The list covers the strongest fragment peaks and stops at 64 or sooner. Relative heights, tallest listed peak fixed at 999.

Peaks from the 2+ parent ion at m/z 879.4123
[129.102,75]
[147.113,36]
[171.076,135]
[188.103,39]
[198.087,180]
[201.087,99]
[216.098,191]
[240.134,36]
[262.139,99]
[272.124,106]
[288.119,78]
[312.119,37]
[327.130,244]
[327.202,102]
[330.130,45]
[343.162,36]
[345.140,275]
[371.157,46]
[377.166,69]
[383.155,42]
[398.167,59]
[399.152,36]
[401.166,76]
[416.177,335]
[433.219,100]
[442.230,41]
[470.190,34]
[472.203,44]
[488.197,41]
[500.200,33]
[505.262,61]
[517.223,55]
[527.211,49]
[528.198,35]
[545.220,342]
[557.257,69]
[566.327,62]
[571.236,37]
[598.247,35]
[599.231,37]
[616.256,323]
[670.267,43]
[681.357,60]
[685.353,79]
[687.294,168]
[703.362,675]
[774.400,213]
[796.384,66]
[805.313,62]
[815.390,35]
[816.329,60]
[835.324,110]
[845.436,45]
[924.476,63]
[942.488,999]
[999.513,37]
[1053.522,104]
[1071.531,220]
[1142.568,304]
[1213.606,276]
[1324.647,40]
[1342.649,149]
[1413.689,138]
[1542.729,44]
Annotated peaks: 147.113 [y1 +K]; 262.139 [y2 +D]; 377.166 [y3 +D]; 505.262 [y4 +K]; 703.362 [y6 +PT]; 774.400 [y7 +A]; 845.436 [y8 +A]; 942.488 [y9 +P]; 1071.531 [y10 +E]; 1142.568 [y11 +A]; 1213.606 [y12 +A]; 1342.649 [y13 +E]; 1413.689 [y14 +A]; 1542.729 [y15 +E]; 815.390 [y16++ +S]; 216.098 [b2 +[Carbamidomethyl]-AS]; 345.140 [b3 +E]; 416.177 [b4 +A]; 545.220 [b5 +E]; 616.256 [b6 +A]; 687.294 [b7 +A]; 816.329 [b8 +E]; 129.102 [y1-H2O]; 685.353 [y6-H2O]; 924.476 [y9-H2O]; 1053.522 [y10-H2O]; 1324.647 [y13-H2O]; 198.087 [b2-H2O]; 327.130 [b3-H2O]; 398.167 [b4-H2O]; 527.211 [b5-H2O]; 598.247 [b6-H2O]; 188.103 [a2]; 517.223 [a5]; 201.087 [int EA]; 240.134 [int PAA]; 272.124 [int AEA]; 288.119 [int SEA]; 312.119 [int EAE-H2O]; 327.202 [int PTK]; 330.130 [int EAE]; 343.162 [int AEAA]; 401.166 [int EAEA]; 442.230 [int PTKD]; 557.257 [int PTKDD]; 566.327 [int PAAPTK]
Sequence: [Carbamidomethyl]-ASEAEAAEPAAPTKDDK
How sure: 60%

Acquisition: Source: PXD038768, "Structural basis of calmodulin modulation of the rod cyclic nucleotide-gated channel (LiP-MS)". Derived from Bos taurus. The sample: material: rod outer segment membranes. The protease here was trypsin. These are HCD spectra acquired on Orbitrap Exploris 480.